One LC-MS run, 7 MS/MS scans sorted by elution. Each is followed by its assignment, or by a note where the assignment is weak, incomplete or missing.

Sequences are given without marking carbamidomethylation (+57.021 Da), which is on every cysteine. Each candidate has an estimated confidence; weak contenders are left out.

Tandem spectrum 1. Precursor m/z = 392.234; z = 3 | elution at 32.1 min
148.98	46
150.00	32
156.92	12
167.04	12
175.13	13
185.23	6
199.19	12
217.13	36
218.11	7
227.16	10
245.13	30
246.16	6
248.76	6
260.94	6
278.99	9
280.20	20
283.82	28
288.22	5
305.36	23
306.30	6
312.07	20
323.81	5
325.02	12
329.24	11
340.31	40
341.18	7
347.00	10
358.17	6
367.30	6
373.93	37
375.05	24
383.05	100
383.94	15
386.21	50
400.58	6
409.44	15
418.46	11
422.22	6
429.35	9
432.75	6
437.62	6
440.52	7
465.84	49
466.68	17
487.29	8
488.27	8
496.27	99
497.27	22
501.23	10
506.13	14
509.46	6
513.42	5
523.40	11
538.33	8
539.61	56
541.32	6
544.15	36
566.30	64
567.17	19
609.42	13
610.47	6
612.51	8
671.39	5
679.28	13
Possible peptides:
#1 PFLAHLLAHR [confident, 99%]
Monoisotopic mass: 1173.6771 Da
Cleavage: one end was not made by the enzyme
Annotation: 383.05 [y3], 496.27 [y4], 566.30 [b5], 539.61 [y9(2+)], 386.21 [prec-H2O(3+)], 465.84 [y8(2+)], 340.31 [b6(2+)], 373.93 [y6(2+)], 217.13 [a2], 245.13 [b2], 283.82 [b5(2+)], 305.36 [y5(2+)], 497.27 [y4 M+1], 312.07 [y2], 567.17 [b5 M+1], 409.44 [y7(2+)], 383.94 [y3 M+1], 175.13 [y1], 609.42 [y5], 679.28 [b6], 501.23 [b9(2+)], 429.35 [b4], 610.47 [y5 M+1], 358.17 [b3]

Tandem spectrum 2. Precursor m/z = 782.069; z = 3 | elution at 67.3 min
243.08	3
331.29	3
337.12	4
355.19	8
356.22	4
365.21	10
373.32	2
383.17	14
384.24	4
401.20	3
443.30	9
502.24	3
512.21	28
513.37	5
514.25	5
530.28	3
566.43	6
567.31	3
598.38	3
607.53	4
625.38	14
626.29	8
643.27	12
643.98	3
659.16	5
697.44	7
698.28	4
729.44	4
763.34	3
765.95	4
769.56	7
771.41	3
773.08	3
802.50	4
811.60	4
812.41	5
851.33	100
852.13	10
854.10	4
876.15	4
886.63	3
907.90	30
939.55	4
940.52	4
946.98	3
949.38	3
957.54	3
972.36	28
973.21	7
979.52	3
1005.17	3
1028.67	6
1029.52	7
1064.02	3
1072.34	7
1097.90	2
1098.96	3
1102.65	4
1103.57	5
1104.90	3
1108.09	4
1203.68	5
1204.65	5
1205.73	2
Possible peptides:
#1 EASIELPPLTEHFAAAYGIGEK at M+1 [fairly confident, 90%]
Monoisotopic mass: 2342.1794 Da
Annotation: 851.33 [y16(2+)], 907.90 [y17(2+)], 512.21 [b5-H2O], 972.36 [y18(2+)], 383.17 [b4-H2O], 625.38 [b6-H2O], 643.27 [b6], 697.44 [y13(2+)], 1028.67 [y19(2+)], 513.37 [b5-H2O M+1], 384.24 [b4-H2O M+1], 802.50 [y15(2+)], 530.28 [b5], 401.20 [b4]

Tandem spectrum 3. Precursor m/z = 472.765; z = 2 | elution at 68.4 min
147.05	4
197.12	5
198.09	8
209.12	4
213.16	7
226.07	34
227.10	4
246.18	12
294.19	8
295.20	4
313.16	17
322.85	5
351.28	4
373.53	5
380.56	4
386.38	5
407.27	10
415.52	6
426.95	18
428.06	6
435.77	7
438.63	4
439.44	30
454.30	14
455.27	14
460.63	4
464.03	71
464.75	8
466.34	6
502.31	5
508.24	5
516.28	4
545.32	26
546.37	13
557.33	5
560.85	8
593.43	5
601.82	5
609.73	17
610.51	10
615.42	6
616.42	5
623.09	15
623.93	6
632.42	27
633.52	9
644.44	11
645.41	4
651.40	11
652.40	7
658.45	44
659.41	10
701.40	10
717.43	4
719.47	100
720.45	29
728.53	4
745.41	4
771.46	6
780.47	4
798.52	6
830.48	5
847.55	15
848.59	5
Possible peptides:
#1 PQSPQLFK [confident, 99%]
Monoisotopic mass: 943.5127 Da
Cleavage: one end was not made by the enzyme
Annotation: 719.47 [y6], 464.03 [prec-H2O(2+)], 226.07 [b2], 720.45 [y6 M+1], 632.42 [y5], 313.16 [b3], 847.55 [y7], 651.40 [b6], 701.40 [y6-H2O], 407.27 [y3], 633.52 [y5 M+1], 464.75 [prec-NH3(2+)], 198.09 [a2], 294.19 [y2], 615.42 [y5-NH3], 798.52 [b7], 848.59 [y7 M+1], 830.48 [y7-NH3], 209.12 [b2-NH3], 780.47 [b7-H2O], 147.05 [y1]

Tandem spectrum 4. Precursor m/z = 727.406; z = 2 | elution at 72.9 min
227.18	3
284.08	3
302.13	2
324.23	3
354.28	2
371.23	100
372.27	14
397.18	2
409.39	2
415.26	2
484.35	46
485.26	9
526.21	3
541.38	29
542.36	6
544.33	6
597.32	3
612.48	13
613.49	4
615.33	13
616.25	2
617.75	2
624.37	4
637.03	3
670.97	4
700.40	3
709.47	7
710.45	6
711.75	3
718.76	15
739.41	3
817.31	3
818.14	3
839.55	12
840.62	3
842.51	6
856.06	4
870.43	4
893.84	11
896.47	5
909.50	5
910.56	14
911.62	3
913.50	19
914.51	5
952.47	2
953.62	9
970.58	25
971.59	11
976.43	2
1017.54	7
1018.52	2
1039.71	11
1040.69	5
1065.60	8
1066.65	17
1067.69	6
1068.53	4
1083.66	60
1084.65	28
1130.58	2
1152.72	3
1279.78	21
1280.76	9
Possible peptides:
#1 N(+0.98)SVLEALNAGLPVR [confident, 98%]
Monoisotopic mass: 1452.7936 Da
Annotation: 371.23 [y3], 1083.66 [b11], 484.35 [y4], 541.38 [y5], 1084.65 [b11 M+1], 970.58 [b10], 1279.78 [b13], 913.50 [b9], 1066.65 [b11-NH3], 718.76 [prec-H2O(2+)], 910.56 [y9], 372.27 [y3 M+1], 612.48 [y6], 615.33 [b6], 839.55 [y8], 1039.71 [y10], 971.59 [b10 M+1], 1280.76 [b13 M+1], 485.26 [y4 M+1], 953.62 [b10-NH3], 1065.60 [b11-H2O], 709.47 [y7-NH3], 842.51 [b8], 1067.69 [b11-NH3 M+1], 542.36 [y5 M+1], 544.33 [b5], 914.51 [b9 M+1], 1040.69 [y10 M+1], 896.47 [b9-NH3], 613.49 [y6 M+1], 911.62 [y9 M+1], 597.32 [b6-H2O], 840.62 [y8 M+1], 284.08 [b3-H2O], 526.21 [b5-H2O], 1152.72 [y11], 700.40 [a7], 952.47 [b10-H2O], 302.13 [b3], 415.26 [b4], 397.18 [b4-H2O], 616.25 [b6 M+1], 354.28 [y3-NH3]

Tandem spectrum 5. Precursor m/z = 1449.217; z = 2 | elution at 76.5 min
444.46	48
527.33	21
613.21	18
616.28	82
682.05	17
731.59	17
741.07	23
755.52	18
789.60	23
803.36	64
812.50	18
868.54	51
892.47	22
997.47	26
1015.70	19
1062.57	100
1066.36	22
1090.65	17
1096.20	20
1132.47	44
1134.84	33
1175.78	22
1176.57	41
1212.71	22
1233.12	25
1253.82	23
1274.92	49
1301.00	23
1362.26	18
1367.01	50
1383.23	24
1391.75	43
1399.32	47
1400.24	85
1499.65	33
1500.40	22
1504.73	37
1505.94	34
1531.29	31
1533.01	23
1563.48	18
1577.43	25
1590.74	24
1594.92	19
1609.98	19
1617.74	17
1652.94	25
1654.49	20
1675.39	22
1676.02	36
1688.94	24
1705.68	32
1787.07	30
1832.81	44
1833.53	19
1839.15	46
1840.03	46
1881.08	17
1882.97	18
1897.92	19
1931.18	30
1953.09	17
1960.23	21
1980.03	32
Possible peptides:
#1 DSVMNSIGIVTYLN(+0.98)DVIGHHN(+0.98)GDLVGR [leaning, 80%]
#2 DSVMN(+0.98)SIGIVTYLNDVIGHHN(+0.98)GDLVGR [doubtful, 5%]
Same sequence; the site is what is uncertain.
Annotation (first sequence): 1062.57 [y10], 616.28 [y6 or b6-H2O], 868.54 [y8], 1274.92 [y12], 444.46 [y4], 1391.75 [y26(2+)], 1176.57 [y22(2+)], 1504.73 [y14], 1233.12 [y23(2+)], 1175.78 [y11], 1015.70 [b19(2+)], 1362.26 [b26(2+)], 1617.74 [y15], 731.59 [y7]

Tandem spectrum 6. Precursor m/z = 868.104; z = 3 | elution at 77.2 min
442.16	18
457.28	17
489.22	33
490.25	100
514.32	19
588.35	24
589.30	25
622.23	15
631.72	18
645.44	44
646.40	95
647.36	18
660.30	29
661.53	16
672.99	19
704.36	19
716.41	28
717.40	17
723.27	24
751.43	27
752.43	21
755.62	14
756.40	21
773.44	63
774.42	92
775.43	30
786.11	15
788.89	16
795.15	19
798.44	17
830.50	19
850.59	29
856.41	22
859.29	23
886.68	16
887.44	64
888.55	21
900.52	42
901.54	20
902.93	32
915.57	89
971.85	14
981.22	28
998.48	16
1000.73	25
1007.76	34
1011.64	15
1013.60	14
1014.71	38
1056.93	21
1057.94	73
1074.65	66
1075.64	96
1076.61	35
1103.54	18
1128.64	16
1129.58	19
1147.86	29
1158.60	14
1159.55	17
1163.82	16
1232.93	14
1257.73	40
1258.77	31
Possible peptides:
#1 IPGMLGFLAN(+0.98)NEWGSQIQGVNDLK [tentative, 45%]
#2 IPGMLGFLANN(+0.98)EWGSQIQGVNDLK [tentative, 40%]
Same sequence; the site is what is uncertain.
Annotation (first sequence): 915.57 [b17(2+)], 1057.94 [b20(2+)], 887.44 [y16(2+)], 773.44 [y7], 645.44 [y6], 900.52 [b9], 1014.71 [y9], 489.22 [y4], 716.41 [b7], 751.43 [b14(2+)], 588.35 [y5], 723.27 [b13(2+)], 859.29 [b16(2+)], 756.40 [y7-NH3], 901.54 [b9 M+1], 672.99 [y12(2+)], 795.15 [b15(2+)], 1129.58 [b11], 717.40 [b7 M+1], 886.68 [y8], 1158.60 [y11]

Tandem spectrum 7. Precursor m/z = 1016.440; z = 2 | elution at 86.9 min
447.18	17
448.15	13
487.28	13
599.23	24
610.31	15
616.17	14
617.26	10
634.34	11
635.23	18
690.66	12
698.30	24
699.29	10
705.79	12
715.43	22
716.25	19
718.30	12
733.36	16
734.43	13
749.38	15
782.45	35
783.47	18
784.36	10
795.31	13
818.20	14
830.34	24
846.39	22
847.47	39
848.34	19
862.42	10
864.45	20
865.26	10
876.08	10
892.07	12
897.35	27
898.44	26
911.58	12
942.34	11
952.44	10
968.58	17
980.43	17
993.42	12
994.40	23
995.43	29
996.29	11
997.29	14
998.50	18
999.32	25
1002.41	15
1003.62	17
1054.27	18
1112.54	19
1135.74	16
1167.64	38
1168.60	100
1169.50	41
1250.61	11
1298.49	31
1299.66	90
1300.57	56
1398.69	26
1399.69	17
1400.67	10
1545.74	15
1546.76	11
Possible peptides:
#1 NVDGTFVMGVN(+0.98)DGDYDNAK [fairly confident, 85%]
Monoisotopic mass: 2030.8528 Da
Annotation: 1168.60 [y11], 1299.66 [y12], 1300.57 [y12 M+1], 1169.50 [y11 M+1], 847.47 [b8-NH3], 782.45 [y7], 995.43 [y9-NH3], 897.35 [y8], 1398.69 [y13], 846.39 [b8-H2O], 715.43 [b7-H2O], 864.45 [b8], 848.34 [b8-NH3 M+1], 783.47 [y7 M+1], 1399.69 [y13 M+1], 1003.62 [b10-NH3], 447.18 [y4], 733.36 [b7], 1135.74 [b11], 610.31 [y5], 1545.74 [y14], 487.28 [b5], 1546.76 [y14 M+1], 1250.61 [b12], 634.34 [b6], 996.29 [y9-NH3 M+1], 865.26 [b8 M+1]

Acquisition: Sampled organism(s): Cutibacterium granulosum DSM 20700. Proteins were digested with trypsin. Acquisition: CID on Orbitrap Fusion Lumos. MS2 resolution: low (0.5 m/z tolerance).